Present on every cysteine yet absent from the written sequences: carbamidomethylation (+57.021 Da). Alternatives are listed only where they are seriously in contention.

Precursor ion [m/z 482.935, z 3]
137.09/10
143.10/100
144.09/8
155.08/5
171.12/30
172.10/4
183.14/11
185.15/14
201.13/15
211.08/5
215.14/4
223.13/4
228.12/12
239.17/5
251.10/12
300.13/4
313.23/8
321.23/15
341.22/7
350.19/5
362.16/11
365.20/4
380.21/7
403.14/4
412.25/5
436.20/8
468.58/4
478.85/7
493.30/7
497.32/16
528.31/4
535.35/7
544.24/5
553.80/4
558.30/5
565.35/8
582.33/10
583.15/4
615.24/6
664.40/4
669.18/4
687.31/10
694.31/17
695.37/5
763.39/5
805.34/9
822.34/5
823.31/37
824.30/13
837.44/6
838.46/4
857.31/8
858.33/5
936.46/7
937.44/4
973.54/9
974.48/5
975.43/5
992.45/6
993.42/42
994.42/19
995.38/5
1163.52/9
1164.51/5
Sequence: AVIGIGIEEEDR(+10)K(+8)
Confidence in the match: near certain, 99%
Modified residues: a heavy SILAC label on R12 and a heavy SILAC label on K13; Chemical formula: C49[13C]12H105N11[15N]6O22; Monoisotopic mass: 1445.7845 Da; From protein: Pre-mRNA-processing factor 6 (PRPF6, O94906); Protein's organism: Homo sapiens; Stretches of unproven order: A1-V2, E10-D11
Peak assignments:
137.09/10 = y1-H2O
143.10/100 = a2
144.09/8 = ?
155.08/5 = y1
171.12/30 = b2
172.10/4 = ?
183.14/11 = ?
185.15/14 = ?
201.13/15 = ?
211.08/5 = ?
215.14/4 = ?
223.13/4 = ?
228.12/12 = ?
239.17/5 = ?
251.10/12 = ?
300.13/4 = ?
313.23/8 = ?
321.23/15 = y2
341.22/7 = b4
350.19/5 = ?
362.16/11 = ?
365.20/4 = ?
380.21/7 = ?
403.14/4 = ?
412.25/5 = y6++
436.20/8 = ?
468.58/4 = ?
478.85/7 = ?
493.30/7 = b6-H2O
497.32/16 = y8++ or b10-H2O++
528.31/4 = ?
535.35/7 = ?
544.24/5 = ?
553.80/4 = y9++
558.30/5 = ?
565.35/8 = y4
582.33/10 = y10++
583.15/4 = ?
615.24/6 = ?
664.40/4 = ?
669.18/4 = ?
687.31/10 = ?
694.31/17 = y5
695.37/5 = y5 13C
763.39/5 = ?
805.34/9 = y6-H2O
822.34/5 = ?
823.31/37 = y6
824.30/13 = y6 13C
837.44/6 = ?
838.46/4 = ?
857.31/8 = ?
858.33/5 = ?
936.46/7 = y7
937.44/4 = y7 13C
973.54/9 = ?
974.48/5 = ?
975.43/5 = ?
992.45/6 = ?
993.42/42 = y8
994.42/19 = y8 13C
995.38/5 = ?
1163.52/9 = y10
1164.51/5 = y10 13C

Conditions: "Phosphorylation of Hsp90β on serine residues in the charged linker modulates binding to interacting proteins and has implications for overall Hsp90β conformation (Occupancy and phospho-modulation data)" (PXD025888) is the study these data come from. Biological source: Homo sapiens. Acquisition was done on Orbitrap Fusion. MS2 resolution: low (0.5 m/z tolerance).